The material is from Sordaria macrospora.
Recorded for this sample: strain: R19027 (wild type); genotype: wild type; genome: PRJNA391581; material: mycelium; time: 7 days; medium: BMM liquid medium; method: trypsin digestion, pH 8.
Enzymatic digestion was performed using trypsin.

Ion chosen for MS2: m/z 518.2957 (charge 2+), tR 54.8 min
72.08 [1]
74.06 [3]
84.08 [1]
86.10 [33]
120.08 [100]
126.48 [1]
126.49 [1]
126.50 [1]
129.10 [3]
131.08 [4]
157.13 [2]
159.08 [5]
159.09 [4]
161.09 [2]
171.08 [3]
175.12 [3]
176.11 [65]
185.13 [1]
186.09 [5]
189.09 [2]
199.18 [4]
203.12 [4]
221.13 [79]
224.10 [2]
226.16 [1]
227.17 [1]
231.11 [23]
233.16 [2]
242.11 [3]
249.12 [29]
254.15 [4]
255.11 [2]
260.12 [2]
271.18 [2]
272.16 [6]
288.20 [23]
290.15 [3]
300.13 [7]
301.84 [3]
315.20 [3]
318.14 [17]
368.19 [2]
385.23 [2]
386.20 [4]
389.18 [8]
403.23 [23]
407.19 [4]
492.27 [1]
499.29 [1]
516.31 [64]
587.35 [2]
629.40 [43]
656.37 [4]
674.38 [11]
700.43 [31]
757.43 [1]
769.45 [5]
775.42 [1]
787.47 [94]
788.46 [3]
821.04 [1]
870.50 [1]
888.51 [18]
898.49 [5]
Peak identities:
  288.20 y2
  403.23 y3
  516.31 y4
  629.40 y5
  315.20 y5++
  700.43 y6
  787.47 y7
  888.51 y8
  249.12 b2
  407.19 b4
  271.18 y2-NH3
  386.20 y3-NH3
  499.29 y4-NH3
  769.45 y7-H2O
  870.50 y8-H2O
  231.11 b2-H2O
  318.14 b3-H2O
  389.18 b4-H2O
  221.13 a2
  131.08 internal SA-CO
  157.13 internal AI-CO
  159.08 internal SA
  161.09 internal TS-CO
  171.08 internal TS-H2O
  185.13 internal AI
  189.09 internal TS
  199.18 internal II-CO
  227.17 internal II
  242.11 internal TSA-H2O
  254.15 internal SAI-H2O
  260.12 internal TSA
  272.16 internal SAI
  74.06 imm T
  86.10 imm L/I
  120.08 imm F
Proposed sequence: FTSAIIDRL
Match probability: 99%
Chemical formula: C47H78N12O14 | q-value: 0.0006 | Protein: Isocitrate dehydrogenase [NAD] subunit 2, mitochondrial (SMACR_00855, A0A8S9A8N9) | Organism: Sordaria macrospora | Termini: one end was not made by the enzyme